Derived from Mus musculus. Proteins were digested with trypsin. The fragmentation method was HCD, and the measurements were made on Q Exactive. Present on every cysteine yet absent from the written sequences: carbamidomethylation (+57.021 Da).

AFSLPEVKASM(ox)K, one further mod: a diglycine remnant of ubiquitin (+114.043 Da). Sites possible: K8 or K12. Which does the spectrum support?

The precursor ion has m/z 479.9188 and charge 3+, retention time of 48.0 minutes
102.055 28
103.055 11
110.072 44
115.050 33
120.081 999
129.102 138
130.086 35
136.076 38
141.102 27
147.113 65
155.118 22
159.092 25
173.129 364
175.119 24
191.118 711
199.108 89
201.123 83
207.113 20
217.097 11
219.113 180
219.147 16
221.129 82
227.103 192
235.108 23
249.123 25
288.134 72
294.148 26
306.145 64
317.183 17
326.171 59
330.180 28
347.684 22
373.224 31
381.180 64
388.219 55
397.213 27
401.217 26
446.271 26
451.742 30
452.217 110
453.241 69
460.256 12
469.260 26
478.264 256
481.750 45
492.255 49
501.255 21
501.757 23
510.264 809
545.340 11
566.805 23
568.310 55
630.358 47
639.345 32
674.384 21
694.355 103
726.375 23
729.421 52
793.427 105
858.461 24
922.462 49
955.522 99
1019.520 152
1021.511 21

The fragment evidence, y1 at 147.113, y3 at 381.180 and y4 at 452.217, agrees with K8 but not with K12. The site of modification is K8; the peptide is AFSLPEVK(gg)ASM(ox)K.

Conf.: 99%
Annotated peaks: 102.055 is immonium E; 120.081 is immonium F; 129.102 is y1-H2O; 130.086 is y1-NH3; 147.113 is y1; 173.129 is internal SL-CO; 191.118 is a2; 199.108 is internal PE-CO; 201.123 is internal SL; 207.113 is internal FS-CO; 217.097 is internal FS-H2O; 219.113 is b2; 227.103 is internal PE; 235.108 is internal FS; 288.134 is b3-H2O; 294.148 is y2; 306.145 is b3; 317.183 is y3-CH4SO; 326.171 is internal PEV; 347.684 is y5++; 381.180 is y3; 388.219 is y4-CH4SO; 397.213 is y6++; 401.217 is b4-H2O; 452.217 is y4; 478.264 is y8-CH4SO++; 501.255 is y8-H2O++; 501.757 is y8-H2O++ isotope; 510.264 is y8++; 566.805 is y9++; 568.310 is internal PEVK(gg); 630.358 is y5-CH4SO; 639.345 is internal PEVK(gg)A; 694.355 is y5; 726.375 is b7-H2O; 729.421 is y6-CH4SO; 793.427 is y6; 922.462 is y7; 955.522 is y8-CH4SO; 1019.520 is y8